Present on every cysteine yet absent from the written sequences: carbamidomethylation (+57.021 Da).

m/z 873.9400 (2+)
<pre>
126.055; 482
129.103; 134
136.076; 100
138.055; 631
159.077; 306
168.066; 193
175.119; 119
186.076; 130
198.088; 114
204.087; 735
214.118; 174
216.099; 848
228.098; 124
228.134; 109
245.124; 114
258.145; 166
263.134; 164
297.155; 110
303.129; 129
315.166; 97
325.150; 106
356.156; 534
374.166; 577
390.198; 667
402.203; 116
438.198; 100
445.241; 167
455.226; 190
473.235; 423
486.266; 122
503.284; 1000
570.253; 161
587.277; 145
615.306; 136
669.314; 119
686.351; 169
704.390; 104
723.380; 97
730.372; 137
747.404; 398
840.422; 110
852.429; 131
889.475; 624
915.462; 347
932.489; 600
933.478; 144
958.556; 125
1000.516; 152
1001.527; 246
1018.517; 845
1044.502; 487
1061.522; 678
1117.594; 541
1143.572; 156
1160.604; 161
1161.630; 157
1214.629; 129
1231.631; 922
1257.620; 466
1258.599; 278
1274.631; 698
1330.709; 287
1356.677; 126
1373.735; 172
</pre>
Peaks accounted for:
ion	m/z
y3	390.198
y4	503.284
y6	747.404
y8	932.489
y9	1061.522
y10	1160.604
y11	1274.631
b2	159.077
b4	374.166
b5	473.235
b6	587.277
b7	686.351
y1-H2O	129.103
y2-H2O	258.145
y6-NH3	730.372
y8-NH3	915.462
y9-NH3	1044.502
y10-NH3	1143.572
y11-NH3	1257.620
y12-NH3	1356.677
b3-H2O	228.098
b4-H2O	356.156
b5-H2O	455.226
b6-NH3	570.253
b7-NH3	669.314
a5	445.241
int(SQ-H2O)	198.088
int(VN)	214.118
int(SQ)	216.099
int(QV)	228.134
int(SR(cit))	245.124
int(SQV-H2O)	297.155
int(SSQ)	303.129
int(SQV)	315.166
int(QSR(cit)L)	486.266
Assignment: ASSQVNVEGQSR(cit)LNEK
Probability: 95%
Mods: citrullination on R12 | Chemical formula: C70H119N23O29 | Theoretical neutral mass: 1745.8544 Da | Error: +6.3 ppm | Bonds covered: 9 of 15 | From protein: Regulator of G-protein signaling 10 (RGS10, O43665) | Position in protein: 102-117 | Neutral mass: 1745.865 Da | Order not fixed by the main ion series: A1-S2, S3-Q4, G9-Q10, S11-R12, N14-K16

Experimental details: The sample analysed here came from Homo sapiens. Recorded for this sample: material: colon mucosa biopsy (sigmoid); clinical group: healthy control; method: nanoLC C18, Q Exactive Plus, positive DDA, label-free. Digestion protease: trypsin. Fragmentation mode: HCD.